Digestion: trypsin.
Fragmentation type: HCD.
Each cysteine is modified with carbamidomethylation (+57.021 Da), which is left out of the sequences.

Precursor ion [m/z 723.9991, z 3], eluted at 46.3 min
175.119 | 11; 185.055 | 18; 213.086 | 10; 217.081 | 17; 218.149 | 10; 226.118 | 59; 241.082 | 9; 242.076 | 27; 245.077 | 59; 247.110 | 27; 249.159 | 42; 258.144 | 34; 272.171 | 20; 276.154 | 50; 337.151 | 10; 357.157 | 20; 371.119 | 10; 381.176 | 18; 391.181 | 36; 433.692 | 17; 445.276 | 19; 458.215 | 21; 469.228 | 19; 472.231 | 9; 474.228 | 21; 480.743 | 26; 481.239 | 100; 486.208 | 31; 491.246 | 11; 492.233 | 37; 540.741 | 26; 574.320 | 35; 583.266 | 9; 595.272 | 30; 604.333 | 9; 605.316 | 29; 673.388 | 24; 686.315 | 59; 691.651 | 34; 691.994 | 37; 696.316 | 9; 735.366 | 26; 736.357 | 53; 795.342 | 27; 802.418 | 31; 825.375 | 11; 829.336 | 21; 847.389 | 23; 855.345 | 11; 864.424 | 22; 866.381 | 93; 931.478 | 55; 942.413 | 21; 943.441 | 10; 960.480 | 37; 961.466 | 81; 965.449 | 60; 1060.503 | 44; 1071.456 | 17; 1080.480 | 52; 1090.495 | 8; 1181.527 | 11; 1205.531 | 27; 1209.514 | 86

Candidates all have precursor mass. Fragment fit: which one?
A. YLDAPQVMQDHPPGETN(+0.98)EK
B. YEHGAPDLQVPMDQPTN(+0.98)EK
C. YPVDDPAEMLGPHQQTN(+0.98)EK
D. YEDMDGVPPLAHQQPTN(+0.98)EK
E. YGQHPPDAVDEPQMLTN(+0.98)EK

Answer: E
For the b and y ions, the match counts are 3 for A, 3 for B, 3 for C, 3 for D and 19 for E.

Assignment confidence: 99%
Interpreted peaks: 481.24 y8++; 866.38 b8; 1209.51 b11; 961.47 y8; 965.45 b9; 226.12 PQ internal; 245.08 DE internal; 686.32 PQMLTN(+0.98) internal; 736.36 y6; 1080.48 b10; 276.15 y2; 492.23 y4; 391.18 y3; 258.14 y2-H2O; 486.21 b4; 595.27 PPDAVD internal; 605.32 y5; 795.34 b7; 1205.53 y10; 540.74 b10++; 847.39 y7-NH3; 864.42 y7; 458.22 a4; 474.23 y4-H2O; 357.16 PQM internal; 381.18 PPDA internal; 217.08 TN(+0.98) internal; 433.69 b8++; 1181.53 a11; 943.44 y8-H2O; 213.09 PD internal; 583.27 b5; 472.23 y8-H2O++; 1090.50 y9